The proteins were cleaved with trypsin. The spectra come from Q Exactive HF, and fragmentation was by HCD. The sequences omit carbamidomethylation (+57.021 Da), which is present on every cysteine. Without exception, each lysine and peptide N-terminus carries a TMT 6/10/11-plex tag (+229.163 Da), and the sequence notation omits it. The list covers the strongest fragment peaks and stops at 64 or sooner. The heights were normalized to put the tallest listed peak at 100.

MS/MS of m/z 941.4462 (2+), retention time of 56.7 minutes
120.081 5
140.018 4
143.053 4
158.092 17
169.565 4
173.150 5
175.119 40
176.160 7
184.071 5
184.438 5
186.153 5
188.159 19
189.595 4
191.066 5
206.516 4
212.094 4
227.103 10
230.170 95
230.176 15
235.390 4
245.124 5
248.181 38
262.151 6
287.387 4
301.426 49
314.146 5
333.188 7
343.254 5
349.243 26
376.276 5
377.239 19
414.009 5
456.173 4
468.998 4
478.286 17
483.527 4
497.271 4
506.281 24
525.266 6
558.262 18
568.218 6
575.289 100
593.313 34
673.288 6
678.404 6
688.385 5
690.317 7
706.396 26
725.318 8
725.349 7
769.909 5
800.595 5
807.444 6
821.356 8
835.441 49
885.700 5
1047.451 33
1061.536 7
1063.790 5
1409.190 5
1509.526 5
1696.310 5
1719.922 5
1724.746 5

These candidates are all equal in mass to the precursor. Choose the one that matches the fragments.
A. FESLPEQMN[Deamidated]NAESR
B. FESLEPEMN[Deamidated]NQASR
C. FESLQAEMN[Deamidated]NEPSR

Choice B, FESLEPEMN[Deamidated]NQASR. Ion matches (b and y): 6 for A, 13 for B and 6 for C.

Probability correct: 99%
Interpreted peaks:
  120.081 imm(F)
  158.092 y(1)-NH3
  175.119 y(1)
  227.103 internal-EP
  230.170 tag ion
  245.124 y(2)-NH3
  262.151 y(2)
  314.146 internal-NQA
  333.188 y(3)
  349.243 a(1)
  377.239 b(1)
  478.286 a(2)
  506.281 b(2)
  558.262 y(5)-NH3
  575.289 y(5)
  593.313 b(3)
  673.288 y(6)-NH3
  678.404 a(4)
  688.385 b(4)-H2O
  690.317 y(6)
  706.396 b(4)
  807.444 a(5)
  821.356 y(7)
  835.441 b(5)
  1047.451 y(9)
  1061.536 b(7)